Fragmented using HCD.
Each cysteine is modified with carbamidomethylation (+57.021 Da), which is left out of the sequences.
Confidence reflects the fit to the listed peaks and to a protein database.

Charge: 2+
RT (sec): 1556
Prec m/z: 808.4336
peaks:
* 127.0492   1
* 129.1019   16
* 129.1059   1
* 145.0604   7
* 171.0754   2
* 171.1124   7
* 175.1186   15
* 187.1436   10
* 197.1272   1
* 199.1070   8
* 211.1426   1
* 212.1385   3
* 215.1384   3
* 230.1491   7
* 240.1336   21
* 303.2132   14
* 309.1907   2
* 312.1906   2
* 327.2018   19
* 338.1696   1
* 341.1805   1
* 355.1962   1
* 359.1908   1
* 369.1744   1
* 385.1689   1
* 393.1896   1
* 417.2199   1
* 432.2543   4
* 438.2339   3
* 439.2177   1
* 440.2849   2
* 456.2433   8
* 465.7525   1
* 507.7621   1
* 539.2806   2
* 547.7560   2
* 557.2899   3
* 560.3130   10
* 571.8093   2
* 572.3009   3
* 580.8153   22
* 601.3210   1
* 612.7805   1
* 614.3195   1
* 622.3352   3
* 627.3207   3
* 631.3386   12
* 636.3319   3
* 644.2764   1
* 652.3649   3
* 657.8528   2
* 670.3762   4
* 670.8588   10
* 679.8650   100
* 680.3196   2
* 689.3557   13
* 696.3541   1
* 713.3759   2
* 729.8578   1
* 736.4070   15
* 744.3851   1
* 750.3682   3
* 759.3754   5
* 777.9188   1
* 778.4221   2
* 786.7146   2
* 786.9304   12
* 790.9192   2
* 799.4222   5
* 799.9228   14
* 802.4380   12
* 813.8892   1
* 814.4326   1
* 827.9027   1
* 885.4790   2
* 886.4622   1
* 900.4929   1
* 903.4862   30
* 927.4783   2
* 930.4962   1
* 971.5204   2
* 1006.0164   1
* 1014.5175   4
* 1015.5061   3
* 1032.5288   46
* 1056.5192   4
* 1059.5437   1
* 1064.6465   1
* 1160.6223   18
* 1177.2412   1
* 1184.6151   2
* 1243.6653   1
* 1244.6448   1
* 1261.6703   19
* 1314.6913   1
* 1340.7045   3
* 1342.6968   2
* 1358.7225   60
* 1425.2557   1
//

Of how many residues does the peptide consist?
13 residues.

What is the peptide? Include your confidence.
(+43.01)-TLPTKETIEQEKR
Reliability: very strong

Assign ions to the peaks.
679.8650	y11^2
1358.7225	y11
1032.5288	y8
903.4862	y7
580.8153	y9^2
240.1336	b2-18
1261.6703	y10
327.2018	a3
1160.6223	y9
175.1186	y1
736.4070	y12^2
303.2132	y2
799.9228	parent-17^2
689.3557	y5
631.3386	y10^2
802.4380	y6
560.3130	y4
187.1436	TI-28 internal
670.8588	y11-18^2
456.2433	b4
199.1070	PT internal
230.1491	a2
145.0604	b1
171.1124	PT-28 internal
799.4222	parent-18^2
432.2543	y3
1014.5175	y8-18
670.3762	PTKETI internal
557.2899	PTKET internal
438.2339	b4-18
1015.5061	y8-17
622.3352	y10-18^2
572.3009	y9-17^2
215.1384	TI internal
1340.7045	y11-18
1184.6151	b10
571.8093	y9-18^2
885.4790	y7-18
713.3759	b6
440.2849	LPTK internal
312.1906	LPT internal
211.1426	LP internal
886.4622	y7-17
1244.6448	y10-17
355.1962	b3
341.1805	TKE-18 internal
359.1908	TKE internal
814.4326	b7
507.7621	y8-18^2
1243.6653	y10-18
197.1272	TI-18 internal
696.3541	b6-17

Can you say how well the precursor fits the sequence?
From the calculated m/z, 808.4361, an error of -3.1 ppm follows.

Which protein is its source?
Thymosin beta-10 (TMSB10, P63313), residues 28 to 40.